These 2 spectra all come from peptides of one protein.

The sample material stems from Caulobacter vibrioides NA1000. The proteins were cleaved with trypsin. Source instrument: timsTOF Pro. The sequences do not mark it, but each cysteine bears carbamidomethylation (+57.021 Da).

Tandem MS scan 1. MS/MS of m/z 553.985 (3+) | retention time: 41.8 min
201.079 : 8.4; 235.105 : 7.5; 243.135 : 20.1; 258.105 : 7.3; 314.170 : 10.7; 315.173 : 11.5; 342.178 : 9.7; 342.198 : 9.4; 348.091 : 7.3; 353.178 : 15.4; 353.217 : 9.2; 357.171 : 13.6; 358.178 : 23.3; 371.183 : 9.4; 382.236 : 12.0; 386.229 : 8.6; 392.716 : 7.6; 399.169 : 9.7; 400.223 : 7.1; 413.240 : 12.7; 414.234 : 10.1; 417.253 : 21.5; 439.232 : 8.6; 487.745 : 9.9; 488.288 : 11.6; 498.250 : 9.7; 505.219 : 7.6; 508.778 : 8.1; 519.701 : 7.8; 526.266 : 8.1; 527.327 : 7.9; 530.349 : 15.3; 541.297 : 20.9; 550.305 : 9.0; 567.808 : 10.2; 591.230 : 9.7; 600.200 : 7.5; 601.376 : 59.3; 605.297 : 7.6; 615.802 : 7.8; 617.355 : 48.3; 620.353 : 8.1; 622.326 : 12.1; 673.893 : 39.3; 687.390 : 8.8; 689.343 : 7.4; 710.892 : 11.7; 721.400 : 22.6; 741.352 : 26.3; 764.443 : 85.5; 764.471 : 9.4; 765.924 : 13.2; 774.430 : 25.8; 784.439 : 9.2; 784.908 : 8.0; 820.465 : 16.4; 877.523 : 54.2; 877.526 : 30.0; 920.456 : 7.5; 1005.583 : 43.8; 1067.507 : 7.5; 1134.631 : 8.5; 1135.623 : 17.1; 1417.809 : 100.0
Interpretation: IEALVEQLYAINKR
Conf.: very high
Peaks accounted for: 243.135: b2; 314.170: b3; 400.223: y3-NH3; 413.240: int EALV; 417.253: y3; 530.349: y4; 567.808: y9²⁺; 601.376: y5; 617.355: y10²⁺; 673.893: y11²⁺; 764.443: y6; 877.526: y7; 1005.583: y8; 1134.631: y9; 1417.809: y12

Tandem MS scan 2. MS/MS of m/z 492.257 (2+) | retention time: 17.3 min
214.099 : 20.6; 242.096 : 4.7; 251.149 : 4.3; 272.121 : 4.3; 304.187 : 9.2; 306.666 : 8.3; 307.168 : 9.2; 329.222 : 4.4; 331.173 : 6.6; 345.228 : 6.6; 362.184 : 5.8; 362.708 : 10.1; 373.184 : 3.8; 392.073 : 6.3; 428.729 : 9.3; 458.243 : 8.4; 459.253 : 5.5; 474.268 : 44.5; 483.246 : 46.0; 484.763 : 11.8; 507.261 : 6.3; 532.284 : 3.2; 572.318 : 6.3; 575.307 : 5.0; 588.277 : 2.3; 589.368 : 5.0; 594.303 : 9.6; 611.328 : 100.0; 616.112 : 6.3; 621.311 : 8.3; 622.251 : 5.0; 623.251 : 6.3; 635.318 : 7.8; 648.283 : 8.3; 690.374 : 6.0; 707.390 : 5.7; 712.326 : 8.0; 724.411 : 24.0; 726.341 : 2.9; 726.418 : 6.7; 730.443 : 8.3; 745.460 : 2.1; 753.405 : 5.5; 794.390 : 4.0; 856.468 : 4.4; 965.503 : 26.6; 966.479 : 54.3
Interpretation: QMLHEIGR
Conf.: very high
Peaks accounted for: 242.096: b2-H2O; 251.149: int LH; 345.228: y3; 362.708: y6²⁺; 474.268: y4; 483.246: prec-H2O²⁺; 594.303: y5-NH3; 611.328: y5; 707.390: y6-NH3; 724.411: y6

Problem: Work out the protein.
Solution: RNA polymerase sigma factor RpoD (rpoD, P52324).

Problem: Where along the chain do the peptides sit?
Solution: IEALVEQLYAINKR (306-319), QMLHEIGR (508-515).

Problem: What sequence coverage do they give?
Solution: They account for 22 of the protein's 652 residues (3%).